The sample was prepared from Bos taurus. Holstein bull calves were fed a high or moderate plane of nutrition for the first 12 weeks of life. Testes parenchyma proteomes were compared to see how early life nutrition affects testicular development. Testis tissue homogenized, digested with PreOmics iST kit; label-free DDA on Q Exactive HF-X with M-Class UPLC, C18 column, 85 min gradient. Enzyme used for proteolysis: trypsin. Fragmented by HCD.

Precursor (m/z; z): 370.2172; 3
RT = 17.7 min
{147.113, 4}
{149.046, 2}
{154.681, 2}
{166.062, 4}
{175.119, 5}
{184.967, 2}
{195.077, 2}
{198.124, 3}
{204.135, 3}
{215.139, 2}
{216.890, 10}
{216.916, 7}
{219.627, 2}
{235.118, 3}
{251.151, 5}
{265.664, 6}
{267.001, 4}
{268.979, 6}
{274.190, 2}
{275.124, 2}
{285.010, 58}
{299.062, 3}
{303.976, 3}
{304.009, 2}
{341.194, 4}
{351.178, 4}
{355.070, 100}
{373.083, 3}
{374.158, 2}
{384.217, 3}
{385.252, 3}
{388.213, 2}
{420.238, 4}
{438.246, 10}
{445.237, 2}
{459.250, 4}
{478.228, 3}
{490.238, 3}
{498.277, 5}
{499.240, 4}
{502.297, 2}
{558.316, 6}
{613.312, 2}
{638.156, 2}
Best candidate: LHHAVIPHGK
How sure: 0.90
Also possible: none
Mods: none; Monoisotopic mass: 1107.6301 Da; Precursor error: -0.3 ppm; Share of listed intensity explained: 16%; From protein: NADH dehydrogenase [ubiquinone] 1 alpha subcomplex subunit 9, mitochondrial (NDUFA9, P34943); Measured neutral mass: 1107.630 Da; Peptide ends: one end was not made by the enzyme; Order taken from the database: none
Assigned peaks:
147.113  y1+
204.135  y2+
341.194  y3+
438.246  y4+
219.627  y4++
498.277  y9++
251.151  b2+
388.213  b3+
459.250  b4+
558.316  b5+
420.238  y4-H2O+